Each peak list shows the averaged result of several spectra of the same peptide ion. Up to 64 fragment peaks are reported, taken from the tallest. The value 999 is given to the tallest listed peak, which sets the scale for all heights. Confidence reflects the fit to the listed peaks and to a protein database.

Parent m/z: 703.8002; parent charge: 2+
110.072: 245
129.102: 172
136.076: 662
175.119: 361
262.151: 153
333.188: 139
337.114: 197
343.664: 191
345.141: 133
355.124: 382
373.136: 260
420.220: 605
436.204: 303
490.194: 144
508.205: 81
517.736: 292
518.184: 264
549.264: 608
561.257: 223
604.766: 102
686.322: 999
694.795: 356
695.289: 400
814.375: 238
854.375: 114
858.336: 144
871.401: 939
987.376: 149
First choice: Q(-17.03)SSSYGQHESASR
Probability correct: 99%
PTMs: cyclisation to pyroglutamate on Q1
Formula: C56H83N19O24
Theoretical neutral mass: 1405.5858 Da
Order taken from the database: Q1-S2
Identified fragments: 110.072: Imm-H, 136.076: Imm-Y, 175.119: y1, 262.151: y2, 333.188: y3, 343.664: y6++, 345.141: a4, 355.124: b4-H2O, 373.136: b4, 420.220: y4, 436.204: y8++, 517.736: y9++, 518.184: b5-H2O, 549.264: y5, 561.257: y10++, 604.766: y11++, 686.322: y6, 694.795: prec-H2O++, 695.289: prec-NH3++, 814.375: y7, 854.375: y8-NH3, 858.336: b8, 871.401: y8, 987.376: b9

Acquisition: Sample origin: Escherichia coli. Fragmented by HCD.